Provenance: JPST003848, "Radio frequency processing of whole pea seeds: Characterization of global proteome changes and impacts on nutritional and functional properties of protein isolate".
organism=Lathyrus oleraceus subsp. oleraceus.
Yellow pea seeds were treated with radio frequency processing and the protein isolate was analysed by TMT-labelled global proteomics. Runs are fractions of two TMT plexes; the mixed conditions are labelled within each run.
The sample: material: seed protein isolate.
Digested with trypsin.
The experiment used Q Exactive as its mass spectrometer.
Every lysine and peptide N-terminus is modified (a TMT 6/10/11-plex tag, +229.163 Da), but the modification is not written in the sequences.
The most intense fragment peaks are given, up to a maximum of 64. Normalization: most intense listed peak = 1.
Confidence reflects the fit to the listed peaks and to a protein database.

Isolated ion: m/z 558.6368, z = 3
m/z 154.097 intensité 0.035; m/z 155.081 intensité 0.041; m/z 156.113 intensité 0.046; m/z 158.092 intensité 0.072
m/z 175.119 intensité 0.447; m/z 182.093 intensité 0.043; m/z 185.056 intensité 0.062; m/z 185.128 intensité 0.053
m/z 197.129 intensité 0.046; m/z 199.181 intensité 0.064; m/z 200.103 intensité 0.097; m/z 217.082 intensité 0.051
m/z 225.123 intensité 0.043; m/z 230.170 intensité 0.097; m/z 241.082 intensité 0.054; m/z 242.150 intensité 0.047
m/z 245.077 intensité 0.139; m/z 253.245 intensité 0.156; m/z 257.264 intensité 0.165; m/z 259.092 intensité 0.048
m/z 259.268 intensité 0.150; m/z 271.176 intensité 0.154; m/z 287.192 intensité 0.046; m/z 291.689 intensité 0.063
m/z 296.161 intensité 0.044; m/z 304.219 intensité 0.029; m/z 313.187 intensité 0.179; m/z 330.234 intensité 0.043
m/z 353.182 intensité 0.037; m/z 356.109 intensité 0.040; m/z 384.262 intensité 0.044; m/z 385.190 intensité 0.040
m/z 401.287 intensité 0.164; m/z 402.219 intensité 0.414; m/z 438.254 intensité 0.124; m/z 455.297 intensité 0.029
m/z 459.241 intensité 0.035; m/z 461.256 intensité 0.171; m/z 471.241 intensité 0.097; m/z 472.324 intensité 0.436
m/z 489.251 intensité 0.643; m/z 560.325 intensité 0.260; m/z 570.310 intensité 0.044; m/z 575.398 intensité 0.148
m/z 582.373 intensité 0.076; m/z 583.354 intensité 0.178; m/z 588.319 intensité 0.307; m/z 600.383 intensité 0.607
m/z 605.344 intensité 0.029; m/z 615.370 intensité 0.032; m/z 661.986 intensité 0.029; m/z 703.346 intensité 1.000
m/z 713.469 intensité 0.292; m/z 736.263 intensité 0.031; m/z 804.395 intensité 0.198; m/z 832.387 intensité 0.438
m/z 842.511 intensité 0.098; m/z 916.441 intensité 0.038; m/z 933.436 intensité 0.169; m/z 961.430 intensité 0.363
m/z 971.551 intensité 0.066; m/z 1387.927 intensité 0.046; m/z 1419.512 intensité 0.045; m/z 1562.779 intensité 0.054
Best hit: GDSVDEEIQALLR
Assignment confidence: very strong, 99%
Intensity explained: 80%; Neutral mass: 1672.889 Da; Specificity: one end was not made by the enzyme; Residues the ladder does not order: none
Peak annotations: y1-NH3+ = 158.09, y1+ = 175.12, int. AL = 185.13, int. QA = 200.10, int. DE-CO = 217.08, whole tag = 230.17, int. EE-H2O = 241.08, int. IQ = 242.15, int. DE = 245.08, int. EE = 259.09, y2-NH3+ = 271.18, b1+ = 287.19, int. IQA = 313.19, y3-NH3+ = 384.26, y3+ = 401.29, b2+ = 402.22, y4-NH3+ = 455.30, a3+ = 461.26, b3-H2O+ = 471.24, y4+ = 472.32, b3+ = 489.25, a4+ = 560.33, b4-H2O+ = 570.31, y5-NH3+ = 583.35, b4+ = 588.32, y5+ = 600.38, b5+ = 703.35, y6+ = 713.47, a6+ = 804.40, b6+ = 832.39, y7+ = 842.51, a7+ = 933.44, b7+ = 961.43, y8+ = 971.55